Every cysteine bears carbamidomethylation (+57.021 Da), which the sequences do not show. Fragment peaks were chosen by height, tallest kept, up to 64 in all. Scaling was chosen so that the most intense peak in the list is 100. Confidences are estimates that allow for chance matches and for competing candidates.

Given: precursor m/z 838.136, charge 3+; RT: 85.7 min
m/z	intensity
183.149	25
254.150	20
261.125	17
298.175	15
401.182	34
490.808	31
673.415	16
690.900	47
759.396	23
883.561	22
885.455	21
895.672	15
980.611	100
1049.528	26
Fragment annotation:
254.150	PGV internal
261.125	PY internal
401.182	PGVM(ox) internal
490.808	y10^2
673.415	y7
690.900	y14^2
759.396	b7
883.561	y9
980.611	y10
Match: VLGQDFVPYLPGVM(ox)PPLLTVAAAK
Assignment confidence: 60%
Competing matches: n/a

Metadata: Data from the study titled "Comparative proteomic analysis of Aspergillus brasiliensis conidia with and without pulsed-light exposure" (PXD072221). The analysed material came from Aspergillus brasiliensis CBS 101740. Proteins briefly migrated in SDS-PAGE, excised as a single band, cysteines alkylated, trypsin digested; label-free LC-MS/MS on a Q Exactive HF. Sample conditions: strain: CBS 101740; material: conidia; treatment: untreated control; dose: 0 J/cm2. Protease: trypsin. The spectra were recorded on Q Exactive HF.